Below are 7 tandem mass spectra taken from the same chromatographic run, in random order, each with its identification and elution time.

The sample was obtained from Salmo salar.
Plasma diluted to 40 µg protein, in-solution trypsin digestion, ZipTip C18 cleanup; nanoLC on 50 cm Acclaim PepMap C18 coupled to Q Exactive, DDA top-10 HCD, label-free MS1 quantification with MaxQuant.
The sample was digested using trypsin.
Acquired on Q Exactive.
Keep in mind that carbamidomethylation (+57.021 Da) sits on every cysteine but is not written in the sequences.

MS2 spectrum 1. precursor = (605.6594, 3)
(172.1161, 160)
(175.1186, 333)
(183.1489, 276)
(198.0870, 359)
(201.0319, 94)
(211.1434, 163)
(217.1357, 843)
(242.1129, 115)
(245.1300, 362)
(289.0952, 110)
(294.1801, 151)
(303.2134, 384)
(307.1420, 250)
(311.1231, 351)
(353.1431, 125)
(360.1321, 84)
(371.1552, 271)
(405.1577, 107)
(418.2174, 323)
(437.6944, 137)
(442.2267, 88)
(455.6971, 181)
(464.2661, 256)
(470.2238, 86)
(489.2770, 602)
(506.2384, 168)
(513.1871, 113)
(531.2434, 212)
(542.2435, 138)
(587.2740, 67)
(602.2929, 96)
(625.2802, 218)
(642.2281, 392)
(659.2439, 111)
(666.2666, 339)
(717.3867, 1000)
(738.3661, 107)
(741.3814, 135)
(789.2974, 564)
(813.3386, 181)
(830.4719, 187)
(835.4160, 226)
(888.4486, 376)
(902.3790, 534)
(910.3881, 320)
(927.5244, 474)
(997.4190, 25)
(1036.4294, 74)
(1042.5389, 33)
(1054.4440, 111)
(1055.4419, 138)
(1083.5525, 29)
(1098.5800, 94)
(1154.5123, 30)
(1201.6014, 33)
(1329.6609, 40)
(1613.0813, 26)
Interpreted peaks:
y1 +R: 175.1186
y2 +K: 303.2134
y4 +GE: 489.2770
y6 +LD: 717.3867
y7 +L: 830.4719
y8 +P: 927.5244
y8(2+): 464.2661
y12: 1329.6609
b2 +MI: 245.1300
b8: 888.4486
b10 +PL: 1098.5800
y5-NH3: 587.2740
a2: 217.1357
internal-GTDP: 371.1552
Possible sequences:
1. MIIKEGTDPLLDGEKR (0.99)
Likely also present: GCAPGSEVGSPFCAQCK/3 at m/z 604.59, with b3 289.0952, y2 307.1420, y4 506.2384, b7 659.2439, y5 666.2666, y6 813.3386, y7 910.3881, y8 997.4190, y9 1054.4440
Retention time: 54.5 min

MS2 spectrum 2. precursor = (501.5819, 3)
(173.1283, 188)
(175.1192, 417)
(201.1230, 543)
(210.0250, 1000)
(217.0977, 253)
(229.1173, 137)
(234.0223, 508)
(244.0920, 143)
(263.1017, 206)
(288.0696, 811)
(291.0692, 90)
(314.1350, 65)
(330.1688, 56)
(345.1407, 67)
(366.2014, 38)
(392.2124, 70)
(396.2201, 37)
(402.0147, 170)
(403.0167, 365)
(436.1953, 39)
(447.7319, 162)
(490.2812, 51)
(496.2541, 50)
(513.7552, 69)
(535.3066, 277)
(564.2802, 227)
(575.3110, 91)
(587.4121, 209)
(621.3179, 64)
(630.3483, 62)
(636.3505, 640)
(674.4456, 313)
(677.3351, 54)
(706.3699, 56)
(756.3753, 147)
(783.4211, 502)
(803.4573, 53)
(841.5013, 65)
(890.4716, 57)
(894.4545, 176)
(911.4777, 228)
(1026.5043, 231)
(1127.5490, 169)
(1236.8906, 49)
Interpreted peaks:
y1 +R: 175.1192
y4 +MTK: 535.3066
y5 +T: 636.3505
y6 +F: 783.4211
y6(2+): 392.2124
y7 +Q: 911.4777
y8 +D: 1026.5043
y8(2+): 513.7552
y9 +T: 1127.5490
y9(2+): 564.2802
b2 +FD: 263.1017
y7-NH3: 894.4545
y7-NH3(2+): 447.7319
internal-DIT: 330.1688
internal-TDQ: 345.1407
Possible sequences:
1. FDITDQFTMTKR (0.99)
Retention time: 76.5 min

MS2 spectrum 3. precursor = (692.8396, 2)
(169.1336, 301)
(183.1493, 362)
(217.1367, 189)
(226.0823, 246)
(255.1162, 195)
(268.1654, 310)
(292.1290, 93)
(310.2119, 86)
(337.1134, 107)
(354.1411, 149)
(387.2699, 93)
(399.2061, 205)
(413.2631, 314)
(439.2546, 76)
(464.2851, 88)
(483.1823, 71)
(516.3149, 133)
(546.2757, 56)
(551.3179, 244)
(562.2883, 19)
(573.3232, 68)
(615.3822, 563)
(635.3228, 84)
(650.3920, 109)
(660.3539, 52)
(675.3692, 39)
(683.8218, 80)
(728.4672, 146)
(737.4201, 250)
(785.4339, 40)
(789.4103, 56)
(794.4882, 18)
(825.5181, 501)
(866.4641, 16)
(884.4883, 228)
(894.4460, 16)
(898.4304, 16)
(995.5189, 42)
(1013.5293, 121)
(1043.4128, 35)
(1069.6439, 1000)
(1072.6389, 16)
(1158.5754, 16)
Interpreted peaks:
y4: 464.2851
y5 +S: 551.3179
y6 +V: 650.3920
y7 +S: 737.4201
y8 +F: 884.4883
y9 +E: 1013.5293
y9-H2O: 995.5189
y10-H2O(2+): 562.2883
b2-H2O: 226.0823
b3-H2O: 354.1411
b4-H2O: 483.1823
internal-SGF: 292.1290
Possible sequences:
1. ENQEFSVSGFLK (0.99)
Retention time: 90.6 min

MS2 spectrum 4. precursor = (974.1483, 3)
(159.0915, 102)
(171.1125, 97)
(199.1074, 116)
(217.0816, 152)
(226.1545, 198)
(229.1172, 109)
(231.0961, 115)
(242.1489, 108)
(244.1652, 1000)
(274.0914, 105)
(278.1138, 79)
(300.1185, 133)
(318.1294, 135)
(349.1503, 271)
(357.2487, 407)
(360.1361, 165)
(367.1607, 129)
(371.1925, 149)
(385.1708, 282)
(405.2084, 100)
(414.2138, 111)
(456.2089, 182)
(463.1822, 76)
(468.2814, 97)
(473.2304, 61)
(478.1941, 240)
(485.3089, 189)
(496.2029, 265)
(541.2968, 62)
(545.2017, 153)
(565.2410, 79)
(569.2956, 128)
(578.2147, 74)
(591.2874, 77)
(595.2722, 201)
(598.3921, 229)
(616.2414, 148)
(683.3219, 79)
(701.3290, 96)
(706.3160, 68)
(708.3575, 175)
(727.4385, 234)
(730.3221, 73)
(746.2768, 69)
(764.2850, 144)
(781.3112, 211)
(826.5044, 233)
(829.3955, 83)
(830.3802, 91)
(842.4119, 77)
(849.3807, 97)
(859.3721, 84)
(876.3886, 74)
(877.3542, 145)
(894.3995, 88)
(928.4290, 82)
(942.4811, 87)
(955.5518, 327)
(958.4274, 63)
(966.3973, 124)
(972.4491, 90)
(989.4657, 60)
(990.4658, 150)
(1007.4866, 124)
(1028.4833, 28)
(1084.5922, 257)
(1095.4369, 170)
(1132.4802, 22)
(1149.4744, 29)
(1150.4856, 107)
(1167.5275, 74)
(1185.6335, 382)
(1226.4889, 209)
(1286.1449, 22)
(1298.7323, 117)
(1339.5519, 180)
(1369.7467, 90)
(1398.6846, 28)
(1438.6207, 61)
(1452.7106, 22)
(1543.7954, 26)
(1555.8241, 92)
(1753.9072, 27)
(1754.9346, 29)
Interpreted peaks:
y2 +PK: 244.1652
y3 +L: 357.2487
y4 +Q: 485.3089
y5 +L: 598.3921
y6 +E: 727.4385
y7 +V: 826.5044
y8 +E: 955.5518
y9 +E: 1084.5922
y10 +T: 1185.6335
y11 +L: 1298.7323
y12 +A: 1369.7467
y14 +GE: 1555.8241
y16 +PT: 1753.9072
b2 +TD: 217.0816
b3 +T: 318.1294
b6 +YNW: 781.3112
b7 +L: 894.3995
b8 +L: 1007.4866
b9 +C: 1167.5275
y2-H2O: 226.1545
y4-NH3: 468.2814
b3-H2O: 300.1185
b4-H2O: 463.1822
b5-NH3: 578.2147
b6-NH3: 764.2850
b7-H2O: 876.3886
b8-H2O: 989.4657
b8-NH3: 990.4658
b9-NH3: 1150.4856
internal-PT-CO: 171.1125
internal-PT: 199.1074
internal-EV: 229.1172
internal-TE: 231.0961
internal-LQ: 242.1489
internal-YN: 278.1138
internal-ELQ: 371.1925
internal-PTGE: 385.1708
internal-NWL: 414.2138
internal-PTGEA: 456.2089
internal-TYNW: 565.2410
internal-PTGEAL: 569.2956
W immonium: 159.0915
Possible sequences:
1. TDTYNWLLCPTGEALTEEVELQLPK (0.99)
Retention time: 144.8 min

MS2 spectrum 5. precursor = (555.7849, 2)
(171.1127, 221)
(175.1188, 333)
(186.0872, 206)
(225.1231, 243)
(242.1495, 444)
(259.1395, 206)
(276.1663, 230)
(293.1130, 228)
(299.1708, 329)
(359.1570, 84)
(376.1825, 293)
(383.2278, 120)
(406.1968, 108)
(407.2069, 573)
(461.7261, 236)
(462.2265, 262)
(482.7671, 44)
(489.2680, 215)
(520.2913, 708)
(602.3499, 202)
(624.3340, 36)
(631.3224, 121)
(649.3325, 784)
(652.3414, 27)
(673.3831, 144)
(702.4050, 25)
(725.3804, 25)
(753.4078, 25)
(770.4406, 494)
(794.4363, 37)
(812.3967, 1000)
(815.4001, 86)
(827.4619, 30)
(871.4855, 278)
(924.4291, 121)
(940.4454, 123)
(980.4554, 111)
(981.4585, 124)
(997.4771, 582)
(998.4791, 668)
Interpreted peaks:
y1 +R: 175.1188
y2 +T: 276.1663
y3 +M: 407.2069
y4 +I: 520.2913
y5 +E: 649.3325
y6 +Y: 812.3967
y8 +GQ: 997.4771
b2 +LG: 171.1127
b3 +Q: 299.1708
y2-NH3: 259.1395
y5-H2O: 631.3224
y7-H2O(2+): 461.7261
y8-NH3: 980.4554
internal-GQ: 186.0872
internal-YE: 293.1130
internal-YEI: 406.1968
y7-H2O(2+) M+1: 462.2265
y8-NH3 M+1: 981.4585
y8 M+1: 998.4791
Possible sequences:
1. LGQYEIMTR (0.99)
Retention time: 55.8 min

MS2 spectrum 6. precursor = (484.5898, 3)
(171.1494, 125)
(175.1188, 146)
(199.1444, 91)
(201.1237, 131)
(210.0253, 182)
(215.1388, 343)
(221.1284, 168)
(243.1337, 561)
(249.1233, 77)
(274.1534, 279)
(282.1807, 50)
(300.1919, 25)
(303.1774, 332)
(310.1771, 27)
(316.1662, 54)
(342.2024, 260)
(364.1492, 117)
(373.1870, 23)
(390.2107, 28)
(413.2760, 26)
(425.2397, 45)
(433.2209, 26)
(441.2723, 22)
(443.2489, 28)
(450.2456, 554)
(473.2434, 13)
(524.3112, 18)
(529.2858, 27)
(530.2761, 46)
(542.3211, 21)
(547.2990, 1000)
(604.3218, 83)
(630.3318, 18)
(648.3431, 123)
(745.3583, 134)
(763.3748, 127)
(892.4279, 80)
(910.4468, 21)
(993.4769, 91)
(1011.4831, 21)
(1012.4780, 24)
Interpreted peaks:
y1 +R: 175.1188
y3 +AG: 303.1774
y4 +F: 450.2456
y5 +P: 547.2990
y5(2+): 274.1534
y6 +T: 648.3431
y7 +D: 763.3748
y8 +F: 910.4468
y9 +T: 1011.4831
b2 +LE: 243.1337
b3 +V: 342.2024
b4 +V: 441.2723
b5 +T: 542.3211
y4-NH3: 433.2209
y5-NH3: 530.2761
y6-H2O: 630.3318
y6-NH3(2+): 316.1662
y7-H2O: 745.3583
y7-H2O(2+): 373.1870
y8-H2O: 892.4279
y9-H2O: 993.4769
b5-H2O: 524.3112
a2: 215.1388
a4: 413.2760
internal-VV-CO: 171.1494
internal-VV: 199.1444
internal-VT: 201.1237
internal-TF-CO: 221.1284
internal-TF: 249.1233
internal-VVT-H2O: 282.1807
internal-VVT: 300.1919
internal-TFD: 364.1492
y9 M+1: 1012.4780
Possible sequences:
1. LEVVTFDTPFAGR (0.99)
Retention time: 100.4 min

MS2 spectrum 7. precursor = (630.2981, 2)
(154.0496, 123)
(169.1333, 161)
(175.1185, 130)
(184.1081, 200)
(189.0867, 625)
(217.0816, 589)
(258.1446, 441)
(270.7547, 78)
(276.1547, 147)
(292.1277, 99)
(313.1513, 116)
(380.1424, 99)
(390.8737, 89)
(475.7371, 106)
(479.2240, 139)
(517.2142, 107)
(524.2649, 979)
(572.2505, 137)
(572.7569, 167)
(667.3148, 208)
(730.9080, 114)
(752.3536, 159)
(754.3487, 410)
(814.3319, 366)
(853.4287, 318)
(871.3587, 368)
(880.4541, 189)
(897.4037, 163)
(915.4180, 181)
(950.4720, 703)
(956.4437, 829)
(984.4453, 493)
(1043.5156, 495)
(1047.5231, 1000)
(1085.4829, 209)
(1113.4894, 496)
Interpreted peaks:
y2 +EK: 276.1547
y7: 880.4541
y8 +Y: 1043.5156
b2 +SE: 217.0816
b3 +Y: 380.1424
b6 +YRD: 814.3319
b7 +G: 871.3587
b8 +I: 984.4453
b9 +E: 1113.4894
y2-H2O: 258.1446
a2: 189.0867
a8: 956.4437
a9: 1085.4829
Possible sequences:
1. SEYYRDGIEK (0.99)
Retention time: 27.8 min